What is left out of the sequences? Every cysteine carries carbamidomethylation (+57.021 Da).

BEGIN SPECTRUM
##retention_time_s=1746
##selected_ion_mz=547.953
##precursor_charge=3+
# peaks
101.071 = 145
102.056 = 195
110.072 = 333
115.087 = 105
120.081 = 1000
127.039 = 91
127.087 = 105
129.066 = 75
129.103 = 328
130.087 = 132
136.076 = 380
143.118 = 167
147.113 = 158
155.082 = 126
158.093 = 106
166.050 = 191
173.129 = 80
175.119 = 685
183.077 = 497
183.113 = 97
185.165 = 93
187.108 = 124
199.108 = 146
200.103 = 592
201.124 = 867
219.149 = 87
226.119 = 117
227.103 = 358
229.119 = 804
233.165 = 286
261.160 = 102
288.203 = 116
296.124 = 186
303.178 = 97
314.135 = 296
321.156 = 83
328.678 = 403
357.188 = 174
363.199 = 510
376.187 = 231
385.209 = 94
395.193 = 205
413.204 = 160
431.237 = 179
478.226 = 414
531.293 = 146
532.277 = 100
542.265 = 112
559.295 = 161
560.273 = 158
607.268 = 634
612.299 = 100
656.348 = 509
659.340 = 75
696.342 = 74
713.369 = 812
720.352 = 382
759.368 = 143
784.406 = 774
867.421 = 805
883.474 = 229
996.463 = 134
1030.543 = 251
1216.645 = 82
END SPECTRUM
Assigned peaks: Q immonium = 101.07, E immonium = 102.06, F immonium = 120.08, GP-CO internal = 127.09, AG internal = 129.07, GP internal = 155.08, y(1)-NH3 = 158.09, y(1) = 175.12, b(2)-NH3 = 183.08, SV internal = 187.11, PE-CO internal = 199.11, b(2) = 200.10, QP internal = 226.12, PE internal = 227.10, PES-H2O internal = 296.12, y(2) = 303.18, PES internal = 314.14, y(5)++ = 328.68, y(6)++ = 357.19, PESV internal = 413.20, y(3) = 431.24, y(4) = 559.30, PESVF internal = 560.27, b(6) = 612.30, y(5) = 656.35, PESVFV internal = 659.34, y(6)-NH3 = 696.34, y(6) = 713.37, b(7) = 759.37, y(7) = 784.41, y(8) = 883.47, y(9) = 1030.54, y(11) = 1216.65
Shortlist:
1. AQPESVFVAGPQQQR	high
Modified residues: none
Monoisotopic mass: 1640.8271 Da
Bond coverage: 11 of 14
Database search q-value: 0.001
Residues whose order the peaks leave open: A1-Q2, P3-E4, S5-V6

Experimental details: Palaeoproteomic analysis of the ground layer of canvas paintings from the Danish Golden Age, to identify the protein-based materials used. Samples from ten paintings were digested and measured by LC-MS/MS alongside laboratory blanks, and the data were also processed with a metabolomics workflow. Recorded for this sample: material: painting ground layer (canvas). The proteins were cleaved with trypsin. Run on Q Exactive HF, fragmented with HCD.